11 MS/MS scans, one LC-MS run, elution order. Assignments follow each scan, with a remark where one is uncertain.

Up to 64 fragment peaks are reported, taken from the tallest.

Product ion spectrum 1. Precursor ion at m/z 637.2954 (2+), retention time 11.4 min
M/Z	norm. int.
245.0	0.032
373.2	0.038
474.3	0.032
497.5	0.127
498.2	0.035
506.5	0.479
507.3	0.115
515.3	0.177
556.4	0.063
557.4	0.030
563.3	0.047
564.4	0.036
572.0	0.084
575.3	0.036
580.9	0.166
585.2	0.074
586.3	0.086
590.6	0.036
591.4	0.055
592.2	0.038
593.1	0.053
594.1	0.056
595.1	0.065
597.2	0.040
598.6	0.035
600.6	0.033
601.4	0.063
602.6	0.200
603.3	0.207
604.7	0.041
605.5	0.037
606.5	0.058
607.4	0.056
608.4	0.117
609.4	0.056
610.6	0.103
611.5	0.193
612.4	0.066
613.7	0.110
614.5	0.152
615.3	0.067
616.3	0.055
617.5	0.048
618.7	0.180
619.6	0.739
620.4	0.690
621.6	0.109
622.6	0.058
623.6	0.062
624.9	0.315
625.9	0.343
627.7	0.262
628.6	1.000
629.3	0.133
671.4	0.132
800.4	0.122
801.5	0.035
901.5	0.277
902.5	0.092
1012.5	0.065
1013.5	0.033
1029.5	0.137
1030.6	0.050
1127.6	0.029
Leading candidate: LMQTEDNTGHK (confident, 99%)
Identified fragments: y(5) at 556.4, y(6) at 671.4, y(7) at 800.4, y(8) at 901.5, y(9) at 1029.5, y(9)(2+) at 515.3, y(10)(2+) at 580.9, b(3) at 373.2, b(4) at 474.3, b(5) at 603.3, b(10) at 1127.6, y(9)-NH3 at 1012.5, y(10)-H2O(2+) at 572.0, b(5)-NH3 at 586.3, a(5) at 575.3, parent-H2O(2+) at 628.6, y(5)+i at 557.4, y(7)+i at 801.5, y(8)+i at 902.5, y(9)-NH3+i at 1013.5, y(9)+i at 1030.6

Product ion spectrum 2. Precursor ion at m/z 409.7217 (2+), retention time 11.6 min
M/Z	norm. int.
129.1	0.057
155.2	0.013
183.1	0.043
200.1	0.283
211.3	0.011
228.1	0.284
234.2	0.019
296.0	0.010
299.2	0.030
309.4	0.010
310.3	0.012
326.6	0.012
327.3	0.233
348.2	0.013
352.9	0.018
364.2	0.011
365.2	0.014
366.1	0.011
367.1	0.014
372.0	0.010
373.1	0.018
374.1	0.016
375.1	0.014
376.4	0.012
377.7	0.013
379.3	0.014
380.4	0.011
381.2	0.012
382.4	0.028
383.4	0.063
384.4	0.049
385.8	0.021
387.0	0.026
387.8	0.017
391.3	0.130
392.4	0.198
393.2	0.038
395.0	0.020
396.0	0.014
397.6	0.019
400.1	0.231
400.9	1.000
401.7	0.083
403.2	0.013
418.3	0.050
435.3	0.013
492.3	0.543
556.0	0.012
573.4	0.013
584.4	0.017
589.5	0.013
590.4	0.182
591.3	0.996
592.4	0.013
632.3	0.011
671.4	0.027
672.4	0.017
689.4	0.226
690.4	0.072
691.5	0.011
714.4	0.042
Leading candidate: NLVGSNSK (confident, 99%)
Identified fragments: y(5) at 492.3, y(6) at 591.3, b(2) at 228.1, b(3) at 327.3, y(1)-H2O at 129.1, y(4)-NH3 at 418.3, a(2) at 200.1, a(3) at 299.2, parent-H2O(2+) at 400.9, y(6)+i at 592.4

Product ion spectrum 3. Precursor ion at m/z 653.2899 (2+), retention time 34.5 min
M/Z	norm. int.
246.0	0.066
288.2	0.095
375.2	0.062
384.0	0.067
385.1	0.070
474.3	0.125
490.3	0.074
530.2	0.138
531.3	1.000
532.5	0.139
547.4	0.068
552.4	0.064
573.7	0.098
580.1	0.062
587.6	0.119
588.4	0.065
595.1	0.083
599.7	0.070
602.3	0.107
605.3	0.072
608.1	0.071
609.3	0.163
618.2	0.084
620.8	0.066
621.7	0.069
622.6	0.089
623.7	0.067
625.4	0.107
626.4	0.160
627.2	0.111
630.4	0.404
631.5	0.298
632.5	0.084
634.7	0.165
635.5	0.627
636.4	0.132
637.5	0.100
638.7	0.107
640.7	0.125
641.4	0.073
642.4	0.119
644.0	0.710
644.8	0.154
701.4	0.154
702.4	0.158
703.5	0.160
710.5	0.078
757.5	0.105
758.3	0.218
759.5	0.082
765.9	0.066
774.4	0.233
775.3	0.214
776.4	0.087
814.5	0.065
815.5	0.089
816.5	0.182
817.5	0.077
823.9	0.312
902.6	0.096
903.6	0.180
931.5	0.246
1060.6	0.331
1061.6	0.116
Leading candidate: MNEDDAVGGELR (confident, 99%)
Identified fragments: y(2) at 288.2, y(4) at 474.3, y(5) at 531.3, y(6) at 630.4, y(7) at 701.4, y(8) at 816.5, y(9) at 931.5, y(10) at 1060.6, b(3) at 375.2, b(4) at 490.3, b(5) at 605.3, b(7)-NH3 at 758.3, b(8)-H2O at 814.5, parent-H2O(2+) at 644.0, y(5)+i at 532.5, b(7)-NH3+i at 759.5, y(8)+i at 817.5, y(10)+i at 1061.6

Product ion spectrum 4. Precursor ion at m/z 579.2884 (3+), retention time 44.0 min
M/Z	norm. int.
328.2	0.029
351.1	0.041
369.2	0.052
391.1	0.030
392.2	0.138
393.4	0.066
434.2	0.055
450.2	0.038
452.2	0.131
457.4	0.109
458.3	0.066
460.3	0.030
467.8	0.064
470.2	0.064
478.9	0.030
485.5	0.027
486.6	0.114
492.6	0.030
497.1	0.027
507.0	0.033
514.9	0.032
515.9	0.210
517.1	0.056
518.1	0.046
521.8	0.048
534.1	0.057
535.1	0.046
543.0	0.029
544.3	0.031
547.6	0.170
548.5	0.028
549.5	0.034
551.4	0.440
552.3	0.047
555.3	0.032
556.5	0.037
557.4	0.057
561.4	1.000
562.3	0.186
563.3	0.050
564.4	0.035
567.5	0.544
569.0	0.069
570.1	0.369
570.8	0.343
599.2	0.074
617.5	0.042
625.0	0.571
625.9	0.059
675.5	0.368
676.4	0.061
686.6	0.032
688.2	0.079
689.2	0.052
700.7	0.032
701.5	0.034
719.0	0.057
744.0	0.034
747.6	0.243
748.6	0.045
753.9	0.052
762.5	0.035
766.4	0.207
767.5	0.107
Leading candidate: ELGSTFADEPEKISGR (confident, 99%)
Identified fragments: y(9)(2+) at 515.9, y(10)(2+) at 551.4, y(11)(2+) at 625.0, y(12)(2+) at 675.5, y(14)(2+) at 747.6

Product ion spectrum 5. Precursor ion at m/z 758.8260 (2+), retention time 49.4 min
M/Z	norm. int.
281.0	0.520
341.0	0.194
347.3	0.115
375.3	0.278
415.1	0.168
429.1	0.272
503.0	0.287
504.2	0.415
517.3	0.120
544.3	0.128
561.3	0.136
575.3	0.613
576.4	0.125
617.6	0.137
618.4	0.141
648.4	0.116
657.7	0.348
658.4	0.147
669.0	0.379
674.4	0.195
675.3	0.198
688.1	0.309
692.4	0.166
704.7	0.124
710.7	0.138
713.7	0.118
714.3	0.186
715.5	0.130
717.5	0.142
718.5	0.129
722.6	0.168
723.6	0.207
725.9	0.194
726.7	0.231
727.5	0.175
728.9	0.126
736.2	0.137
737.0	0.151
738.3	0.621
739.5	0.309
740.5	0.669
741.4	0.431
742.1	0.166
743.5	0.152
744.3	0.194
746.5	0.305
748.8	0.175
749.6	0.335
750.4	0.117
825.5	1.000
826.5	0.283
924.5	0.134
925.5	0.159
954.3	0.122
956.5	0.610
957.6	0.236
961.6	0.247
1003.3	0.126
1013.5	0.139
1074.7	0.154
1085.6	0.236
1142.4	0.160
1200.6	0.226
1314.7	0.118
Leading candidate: AMNDEMSYAESLR (confident, 99%)
Identified fragments: y(3) at 375.3, y(4) at 504.2, y(5) at 575.3, y(6) at 738.3, y(7) at 825.5, y(8) at 956.5, y(9) at 1085.6, y(10) at 1200.6, y(11) at 1314.7, y(11)(2+) at 657.7, y(12)(2+) at 723.6, b(5) at 561.3, b(6) at 692.4, b(9) at 1013.5, b(10) at 1142.4, b(4)-NH3 at 415.1, b(5)-NH3 at 544.3, b(6)-H2O at 674.4, b(6)-NH3 at 675.3, b(8)-H2O at 924.5, parent-H2O(2+) at 749.6, y(5)+i at 576.4, y(6)+i at 739.5, y(7)+i at 826.5, y(8)+i at 957.6

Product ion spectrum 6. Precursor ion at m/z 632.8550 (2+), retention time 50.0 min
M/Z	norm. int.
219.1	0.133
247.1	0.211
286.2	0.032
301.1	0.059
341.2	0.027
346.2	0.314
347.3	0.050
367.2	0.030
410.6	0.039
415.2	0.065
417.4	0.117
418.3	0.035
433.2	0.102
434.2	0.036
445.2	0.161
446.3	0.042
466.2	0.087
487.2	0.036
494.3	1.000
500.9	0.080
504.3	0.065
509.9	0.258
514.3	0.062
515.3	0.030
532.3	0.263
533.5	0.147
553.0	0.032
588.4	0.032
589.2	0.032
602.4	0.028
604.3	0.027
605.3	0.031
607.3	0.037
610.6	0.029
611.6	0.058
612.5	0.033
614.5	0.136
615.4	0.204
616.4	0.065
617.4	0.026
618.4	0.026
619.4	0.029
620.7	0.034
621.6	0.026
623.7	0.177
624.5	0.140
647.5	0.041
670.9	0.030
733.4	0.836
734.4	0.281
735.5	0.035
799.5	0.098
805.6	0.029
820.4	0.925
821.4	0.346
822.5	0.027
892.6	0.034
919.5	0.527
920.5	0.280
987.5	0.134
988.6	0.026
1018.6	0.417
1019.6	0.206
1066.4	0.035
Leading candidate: FVVVSPGIGAYR (fairly confident, 90%)
Identified fragments: y(4) at 466.2, y(7) at 733.4, y(7)(2+) at 367.2, y(8) at 820.4, y(9) at 919.5, y(10) at 1018.6, y(10)(2+) at 509.9, b(2) at 247.1, b(3) at 346.2, b(4) at 445.2, b(5) at 532.3, b(8) at 799.5, b(5)-H2O at 514.3, a(2) at 219.1, a(4) at 417.4, a(5) at 504.3, parent-H2O(2+) at 623.7, b(4)+i at 446.3, y(7)+i at 734.4, y(8)+i at 821.4, y(9)+i at 920.5, y(10)+i at 1019.6

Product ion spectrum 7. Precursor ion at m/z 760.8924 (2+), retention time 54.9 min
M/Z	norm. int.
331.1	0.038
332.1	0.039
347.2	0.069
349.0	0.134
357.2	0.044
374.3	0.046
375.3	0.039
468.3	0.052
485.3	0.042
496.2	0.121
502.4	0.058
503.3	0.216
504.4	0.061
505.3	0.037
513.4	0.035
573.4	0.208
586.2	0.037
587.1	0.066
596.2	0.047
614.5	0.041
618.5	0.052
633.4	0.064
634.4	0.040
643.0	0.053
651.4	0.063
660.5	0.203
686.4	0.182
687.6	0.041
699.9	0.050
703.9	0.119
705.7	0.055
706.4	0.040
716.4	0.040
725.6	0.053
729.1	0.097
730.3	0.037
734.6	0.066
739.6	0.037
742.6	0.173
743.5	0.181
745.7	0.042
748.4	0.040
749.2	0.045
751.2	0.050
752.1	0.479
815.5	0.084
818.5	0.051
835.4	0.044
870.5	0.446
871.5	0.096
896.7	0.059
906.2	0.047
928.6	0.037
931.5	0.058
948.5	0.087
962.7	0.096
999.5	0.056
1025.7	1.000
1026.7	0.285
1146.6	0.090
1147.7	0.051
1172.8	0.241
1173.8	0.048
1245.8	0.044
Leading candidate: NSM[Oxidation]FPLEIAQGGIK (confident, 99%)
Identified fragments: y(4) at 374.3, y(5) at 502.4, y(6) at 573.4, y(7) at 686.4, y(8) at 815.5, y(9) at 928.6, y(10) at 1025.7, y(10)(2+) at 513.4, y(11) at 1172.8, y(12)(2+) at 660.5, y(13)(2+) at 703.9, b(3) at 349.0, b(4) at 496.2, b(7) at 835.4, b(8) at 948.5, y(4)-NH3 at 357.2, y(5)-NH3 at 485.3, b(3)-H2O at 331.1, b(3)-NH3 at 332.1, b(7)-NH3 at 818.5, b(8)-NH3 at 931.5, a(4) at 468.3, parent-H2O(2+) at 752.1, y(7)+i at 687.6, y(10)+i at 1026.7, y(11)+i at 1173.8

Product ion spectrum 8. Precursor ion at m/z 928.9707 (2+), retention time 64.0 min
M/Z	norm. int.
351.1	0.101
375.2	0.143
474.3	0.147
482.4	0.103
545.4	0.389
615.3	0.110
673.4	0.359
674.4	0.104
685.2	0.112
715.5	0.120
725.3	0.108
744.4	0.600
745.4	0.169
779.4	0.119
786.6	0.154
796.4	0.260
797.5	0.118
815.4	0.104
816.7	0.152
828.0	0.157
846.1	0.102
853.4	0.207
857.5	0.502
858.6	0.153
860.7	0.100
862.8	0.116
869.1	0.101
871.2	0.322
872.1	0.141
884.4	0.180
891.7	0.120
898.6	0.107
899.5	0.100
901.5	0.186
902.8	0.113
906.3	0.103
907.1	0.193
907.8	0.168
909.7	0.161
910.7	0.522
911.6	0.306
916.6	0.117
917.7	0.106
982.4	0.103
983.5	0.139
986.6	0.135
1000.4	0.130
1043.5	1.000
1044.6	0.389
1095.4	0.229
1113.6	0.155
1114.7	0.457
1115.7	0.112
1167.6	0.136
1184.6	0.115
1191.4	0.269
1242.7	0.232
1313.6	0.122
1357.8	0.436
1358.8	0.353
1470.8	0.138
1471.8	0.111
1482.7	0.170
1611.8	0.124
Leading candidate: EGVTLDQAGEIAQAVEAR (confident, 99%)
Identified fragments: y(3) at 375.2, y(4) at 474.3, y(5) at 545.4, y(6) at 673.4, y(7) at 744.4, y(8) at 857.5, y(9) at 986.6, y(10) at 1043.5, y(11) at 1114.7, y(12) at 1242.7, y(13) at 1357.8, y(14) at 1470.8, b(6) at 615.3, b(10) at 1000.4, b(11) at 1113.6, b(12) at 1184.6, b(15) at 1482.7, b(16) at 1611.8, b(5)-H2O at 482.4, b(7)-H2O at 725.3, b(8)-H2O at 796.4, b(9)-H2O at 853.4, b(10)-H2O at 982.4, b(10)-NH3 at 983.5, b(12)-NH3 at 1167.6, a(7) at 715.5, y(15)(2+) or a(8) at 786.6, y(6)+i at 674.4, y(7)+i at 745.4, y(8)+i at 858.6, y(10)+i at 1044.6, y(11)+i at 1115.7, y(13)+i at 1358.8, y(14)+i at 1471.8

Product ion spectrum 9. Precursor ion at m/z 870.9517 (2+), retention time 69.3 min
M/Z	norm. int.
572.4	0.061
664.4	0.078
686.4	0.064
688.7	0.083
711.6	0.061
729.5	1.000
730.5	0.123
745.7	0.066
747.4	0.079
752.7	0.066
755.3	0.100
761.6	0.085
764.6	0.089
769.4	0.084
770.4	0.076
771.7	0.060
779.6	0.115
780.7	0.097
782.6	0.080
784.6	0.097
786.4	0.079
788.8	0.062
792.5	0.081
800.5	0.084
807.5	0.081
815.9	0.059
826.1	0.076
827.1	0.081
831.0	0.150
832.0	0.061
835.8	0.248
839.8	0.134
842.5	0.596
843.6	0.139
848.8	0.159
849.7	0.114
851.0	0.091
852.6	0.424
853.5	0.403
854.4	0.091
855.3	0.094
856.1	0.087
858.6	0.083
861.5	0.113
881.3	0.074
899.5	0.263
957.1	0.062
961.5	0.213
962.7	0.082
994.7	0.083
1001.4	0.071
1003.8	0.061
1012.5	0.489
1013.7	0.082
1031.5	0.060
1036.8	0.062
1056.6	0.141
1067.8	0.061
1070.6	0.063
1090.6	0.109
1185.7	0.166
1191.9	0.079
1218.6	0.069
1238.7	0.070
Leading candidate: VIDDLEDVLPETVAGR (fairly confident, 90%)
Identified fragments: y(7) at 729.5, y(8) at 842.5, y(10) at 1056.6, y(11) at 1185.7, b(7) at 800.5, b(8) at 899.5, b(9) at 1012.5, b(11) at 1238.7, y(7)+i at 730.5, y(8)+i at 843.6, b(9)+i at 1013.7

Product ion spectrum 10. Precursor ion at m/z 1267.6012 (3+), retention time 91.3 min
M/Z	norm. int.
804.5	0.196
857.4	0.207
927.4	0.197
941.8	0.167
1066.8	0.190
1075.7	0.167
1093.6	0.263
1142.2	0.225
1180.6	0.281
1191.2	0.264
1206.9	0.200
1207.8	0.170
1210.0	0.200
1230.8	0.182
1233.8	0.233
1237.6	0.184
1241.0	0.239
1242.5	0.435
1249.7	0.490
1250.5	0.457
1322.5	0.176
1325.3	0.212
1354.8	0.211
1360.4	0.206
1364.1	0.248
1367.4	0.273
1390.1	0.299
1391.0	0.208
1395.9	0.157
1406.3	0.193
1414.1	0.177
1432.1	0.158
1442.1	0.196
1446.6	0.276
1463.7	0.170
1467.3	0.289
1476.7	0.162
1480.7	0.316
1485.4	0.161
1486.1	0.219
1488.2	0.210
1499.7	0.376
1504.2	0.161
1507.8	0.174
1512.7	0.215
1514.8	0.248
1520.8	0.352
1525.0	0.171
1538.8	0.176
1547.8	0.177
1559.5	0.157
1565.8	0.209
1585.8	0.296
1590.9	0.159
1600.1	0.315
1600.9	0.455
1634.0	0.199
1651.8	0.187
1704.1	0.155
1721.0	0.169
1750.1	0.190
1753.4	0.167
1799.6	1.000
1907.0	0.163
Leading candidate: DVFGNVEAFLDSEEVSDLIGSELELAFADSPSDVGK (tentative, 60%); or other (tentative, 40%)
Identified fragments: y(8) at 804.5, y(11) at 1093.6, y(28)(2+) at 1485.4, y(29)(2+) at 1520.8, b(15) at 1651.8, b(23)(2+) at 1233.8, b(25)(2+) at 1354.8, b(26)(2+) at 1390.1, b(27)(2+) at 1463.7, b(28)(2+) at 1499.7, b(30)(2+) at 1600.1, b(33)(2+) at 1750.1, b(34)(2+) at 1799.6, y(9)-H2O at 857.4, b(29)-H2O(2+) at 1547.8

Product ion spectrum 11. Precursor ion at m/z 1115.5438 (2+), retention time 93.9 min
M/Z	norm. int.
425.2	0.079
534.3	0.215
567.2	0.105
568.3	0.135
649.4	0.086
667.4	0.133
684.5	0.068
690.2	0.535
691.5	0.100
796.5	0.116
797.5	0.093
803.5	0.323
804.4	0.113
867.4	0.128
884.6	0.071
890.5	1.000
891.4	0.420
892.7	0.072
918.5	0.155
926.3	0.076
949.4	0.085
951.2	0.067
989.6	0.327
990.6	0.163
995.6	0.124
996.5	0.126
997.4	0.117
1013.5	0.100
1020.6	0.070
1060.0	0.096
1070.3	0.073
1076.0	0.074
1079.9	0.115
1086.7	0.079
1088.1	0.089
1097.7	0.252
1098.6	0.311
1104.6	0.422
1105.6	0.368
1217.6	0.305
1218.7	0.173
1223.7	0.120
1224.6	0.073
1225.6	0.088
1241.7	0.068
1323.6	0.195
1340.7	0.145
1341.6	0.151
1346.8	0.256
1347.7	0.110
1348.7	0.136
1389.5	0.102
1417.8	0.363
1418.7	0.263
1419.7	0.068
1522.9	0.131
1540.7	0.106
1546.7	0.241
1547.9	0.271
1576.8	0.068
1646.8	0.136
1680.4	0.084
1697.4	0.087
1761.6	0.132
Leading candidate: QLDLDVEAEIDVSLGVDDER (confident, 99%)
Identified fragments: y(4) at 534.3, y(6) at 690.2, y(7) at 803.5, y(8) at 890.5, y(9) at 989.6, y(10) at 1104.6, y(11) at 1217.6, y(12) at 1346.8, y(13) at 1417.8, y(14) at 1546.7, b(6) at 684.5, b(8) at 884.6, b(9) at 1013.5, b(11) at 1241.7, b(12) at 1340.7, y(10)-H2O at 1086.7, b(5)-H2O at 567.2, b(5)-NH3 at 568.3, b(6)-NH3 at 667.4, b(7)-NH3 at 796.5, b(8)-NH3 at 867.4, b(9)-H2O at 995.6, b(9)-NH3 at 996.5, b(11)-H2O at 1223.7, b(14)-H2O at 1522.9, a(10) at 1098.6, y(7)+i at 804.4, y(8)+i at 891.4, y(9)+i at 990.6, y(10)+i at 1105.6, y(11)+i at 1218.7, b(12)+i at 1341.6, y(12)+i at 1347.7, y(13)+i at 1418.7, y(14)+i at 1547.9

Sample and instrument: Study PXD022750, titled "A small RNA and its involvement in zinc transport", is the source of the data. The sample analysed here came from Haloferax volcanii. Experimental condition: strain: H66; genotype: wild type; material: cells; extract: cytosolic fraction; medium: Hv-Ca medium with uracil; time: exponential phase (OD650 0.6-0.74). enzyme=trypsin. Tandem mass spectra were obtained on LTQ Orbitrap Velos by means of CID fragmentation. Low-resolution MS/MS; allow 0.5 m/z on fragment masses.